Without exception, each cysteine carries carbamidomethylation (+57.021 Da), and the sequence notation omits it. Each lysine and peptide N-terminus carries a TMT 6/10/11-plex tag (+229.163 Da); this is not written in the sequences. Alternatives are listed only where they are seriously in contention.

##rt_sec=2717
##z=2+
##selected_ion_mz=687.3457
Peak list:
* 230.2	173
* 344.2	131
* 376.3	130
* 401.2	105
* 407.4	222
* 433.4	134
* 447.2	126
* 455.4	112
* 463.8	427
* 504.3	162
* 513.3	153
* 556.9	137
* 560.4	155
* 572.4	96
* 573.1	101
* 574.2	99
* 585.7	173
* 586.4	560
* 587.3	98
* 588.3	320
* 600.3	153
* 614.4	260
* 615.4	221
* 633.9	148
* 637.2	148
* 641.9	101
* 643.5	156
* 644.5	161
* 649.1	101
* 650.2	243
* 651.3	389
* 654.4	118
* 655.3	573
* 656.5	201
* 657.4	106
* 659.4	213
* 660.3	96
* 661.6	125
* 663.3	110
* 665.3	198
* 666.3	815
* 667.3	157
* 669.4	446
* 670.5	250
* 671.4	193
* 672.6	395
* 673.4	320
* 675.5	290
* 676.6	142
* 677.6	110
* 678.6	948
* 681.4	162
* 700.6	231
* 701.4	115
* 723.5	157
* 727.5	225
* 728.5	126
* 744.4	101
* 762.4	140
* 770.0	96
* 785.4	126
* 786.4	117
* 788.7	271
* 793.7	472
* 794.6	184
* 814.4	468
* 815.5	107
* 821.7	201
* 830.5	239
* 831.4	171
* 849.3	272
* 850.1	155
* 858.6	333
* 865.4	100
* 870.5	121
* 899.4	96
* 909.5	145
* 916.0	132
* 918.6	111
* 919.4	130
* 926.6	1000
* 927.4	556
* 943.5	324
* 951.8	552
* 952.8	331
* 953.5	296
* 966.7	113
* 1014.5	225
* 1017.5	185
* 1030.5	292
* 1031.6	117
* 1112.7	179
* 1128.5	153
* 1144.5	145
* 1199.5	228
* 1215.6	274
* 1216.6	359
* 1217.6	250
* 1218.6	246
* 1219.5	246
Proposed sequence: NCFYLSNAR [90%]
Molecular formula: C57[13C]4H93N16[15N]O17S
Theoretical neutral mass: 1372.6761 Da
Share of listed intensity explained: 17%
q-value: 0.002
From protein: Zinc finger MYND domain-containing protein 11 (ZMYND11, Q15326)
Precursor neutral mass: 1372.677 Da
Residues the ladder does not order: none
Assigned peaks:
344.2: b1
447.2: y4
504.3: b2
560.4: y5
651.3: b3
678.6: prec-H2O++
723.5: y6
814.4: b4
815.5: b4 isotope
870.5: y7
909.5: b5-H2O
1014.5: b6
1030.5: y8
1031.6: y8 isotope
1128.5: b7
1199.5: b8

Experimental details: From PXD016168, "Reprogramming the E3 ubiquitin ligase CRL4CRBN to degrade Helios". The biological source of the sample is Homo sapiens. Conditions of this sample: run type: fraction series; strain: Jurkat; material: cells; health: T-cell acute lymphoblastic leukemia cell line; time: 4 hours; tmt channels: vehicle (DMSO) x3, ALV1 1 µM, ALV2 1 µM; fraction: 4. The peptides come from proteins digested with trypsin. Fragmentation by CID; spectra measured on Orbitrap Fusion Lumos. Fragment masses are of low resolution, good to about 0.5 m/z.